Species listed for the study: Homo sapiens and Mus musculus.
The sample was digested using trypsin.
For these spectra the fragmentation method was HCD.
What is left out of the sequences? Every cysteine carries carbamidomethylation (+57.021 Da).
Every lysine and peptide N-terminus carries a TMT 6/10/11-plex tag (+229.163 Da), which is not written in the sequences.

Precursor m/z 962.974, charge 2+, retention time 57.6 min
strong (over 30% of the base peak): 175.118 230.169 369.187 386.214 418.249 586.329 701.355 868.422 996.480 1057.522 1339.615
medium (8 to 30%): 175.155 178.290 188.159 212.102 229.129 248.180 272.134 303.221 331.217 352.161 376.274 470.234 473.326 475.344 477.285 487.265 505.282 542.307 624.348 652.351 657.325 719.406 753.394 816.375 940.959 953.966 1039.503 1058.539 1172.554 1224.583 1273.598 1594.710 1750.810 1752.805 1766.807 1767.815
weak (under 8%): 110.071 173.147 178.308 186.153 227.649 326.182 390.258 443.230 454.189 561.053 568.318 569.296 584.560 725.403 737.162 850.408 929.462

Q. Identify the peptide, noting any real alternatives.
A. TSSFTDQLDDVTPNR
How sure: 0.99

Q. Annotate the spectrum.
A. y1 175.118 | y3 386.214 | y4 487.265 | y5 586.329 | y6 701.355 | y7 816.375 | y8 929.462 | y9 1057.522 | y10 1172.554 | y11 1273.598 | y14 1594.710 | b1 331.217 | b2 418.249 | b3 505.282 | b4 652.351 | b5 753.394 | b6 868.422 | b7 996.480 | b9 1224.583 | b10 1339.615 | b14 1750.810 | y2-NH3 272.134 | y3-NH3 369.187 | y4-NH3 470.234 | y5-H2O 568.318 | y5-NH3 569.296 | y9-H2O 1039.503 | b6-H2O 850.408 | a1 303.221 | a2 390.258 | a3 477.285 | a5 725.403 | parent-H2O++ 953.966 | PN internal 212.102 | intact tag 230.169

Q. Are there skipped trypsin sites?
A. None.